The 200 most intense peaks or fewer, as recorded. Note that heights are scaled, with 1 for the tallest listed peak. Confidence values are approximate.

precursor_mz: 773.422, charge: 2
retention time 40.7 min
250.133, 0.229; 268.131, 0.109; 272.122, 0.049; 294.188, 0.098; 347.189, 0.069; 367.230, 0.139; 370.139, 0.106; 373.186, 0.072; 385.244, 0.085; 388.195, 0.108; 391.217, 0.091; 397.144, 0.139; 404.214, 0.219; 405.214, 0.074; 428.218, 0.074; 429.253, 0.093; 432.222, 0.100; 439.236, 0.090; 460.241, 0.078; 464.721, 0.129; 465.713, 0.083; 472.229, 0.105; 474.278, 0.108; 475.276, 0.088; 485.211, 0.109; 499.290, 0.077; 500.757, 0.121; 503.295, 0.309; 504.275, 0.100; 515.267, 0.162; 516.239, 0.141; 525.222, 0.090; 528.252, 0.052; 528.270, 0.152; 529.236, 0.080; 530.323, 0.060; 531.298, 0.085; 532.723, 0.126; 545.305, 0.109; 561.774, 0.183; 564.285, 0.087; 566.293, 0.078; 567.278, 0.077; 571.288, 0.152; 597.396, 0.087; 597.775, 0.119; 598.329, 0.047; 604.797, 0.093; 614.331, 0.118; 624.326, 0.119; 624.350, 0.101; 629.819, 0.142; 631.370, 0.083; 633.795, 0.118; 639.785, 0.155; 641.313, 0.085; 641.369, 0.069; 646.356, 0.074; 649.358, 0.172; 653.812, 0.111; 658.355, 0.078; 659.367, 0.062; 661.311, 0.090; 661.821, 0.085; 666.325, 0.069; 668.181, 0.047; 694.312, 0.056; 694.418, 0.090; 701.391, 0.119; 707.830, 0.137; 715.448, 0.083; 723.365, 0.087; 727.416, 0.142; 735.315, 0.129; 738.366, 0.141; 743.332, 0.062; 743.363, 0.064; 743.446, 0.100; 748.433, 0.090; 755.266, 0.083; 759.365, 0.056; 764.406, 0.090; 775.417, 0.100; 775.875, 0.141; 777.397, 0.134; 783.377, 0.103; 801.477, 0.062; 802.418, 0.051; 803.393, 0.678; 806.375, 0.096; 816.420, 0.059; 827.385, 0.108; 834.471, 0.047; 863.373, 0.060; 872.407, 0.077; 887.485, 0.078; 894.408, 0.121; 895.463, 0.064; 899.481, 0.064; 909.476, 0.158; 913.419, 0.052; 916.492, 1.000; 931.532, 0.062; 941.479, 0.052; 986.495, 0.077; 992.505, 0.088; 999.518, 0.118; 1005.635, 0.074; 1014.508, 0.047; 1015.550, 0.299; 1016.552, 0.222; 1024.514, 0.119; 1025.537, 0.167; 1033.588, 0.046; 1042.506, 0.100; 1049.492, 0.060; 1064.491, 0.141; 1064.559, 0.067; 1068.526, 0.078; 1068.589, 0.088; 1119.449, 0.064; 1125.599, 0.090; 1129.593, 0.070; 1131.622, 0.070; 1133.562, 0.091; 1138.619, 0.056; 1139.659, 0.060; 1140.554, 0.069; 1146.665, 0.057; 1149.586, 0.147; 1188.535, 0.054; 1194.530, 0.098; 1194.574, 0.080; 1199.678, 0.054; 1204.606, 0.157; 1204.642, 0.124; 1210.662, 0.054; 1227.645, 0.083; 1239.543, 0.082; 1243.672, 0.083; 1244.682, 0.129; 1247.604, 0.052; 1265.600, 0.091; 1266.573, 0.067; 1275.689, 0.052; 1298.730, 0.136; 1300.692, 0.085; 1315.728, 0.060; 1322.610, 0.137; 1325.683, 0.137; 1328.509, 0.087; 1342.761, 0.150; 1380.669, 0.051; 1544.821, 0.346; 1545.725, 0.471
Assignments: 404.214 is y_4 | 803.393 is y_8 | 916.492 is y_9 +L | 1015.550 is y_10 +V | 531.298 is b_5 | 743.446 is b_7 +VL | 1243.672 is b_12 | 1342.761 is b_13 +V | 516.239 is y_5-NH3 | 1125.599 is b_11-NH3 | 503.295 is a_5 | 715.448 is a_7 | 764.406 is precursor-H2O²⁺ | 405.214 is y_4 M+1 | 1016.552 is y_10 M+1
ID: GVFNLVLGRGETVGQ
Confidence in the match: 70%
Measured neutral mass: 1544.829 Da

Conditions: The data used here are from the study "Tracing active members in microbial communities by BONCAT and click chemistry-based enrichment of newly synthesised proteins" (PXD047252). The study covers Saccharomyces cerevisiae and Escherichia coli str. K-12 substr. W3110. Sample conditions: extract: newly synthesised protein eluate (amino acid-blocked streptavidin beads). The digest was prepared with trypsin. Mass spectrometer used: Bruker Daltonics timsTOF series.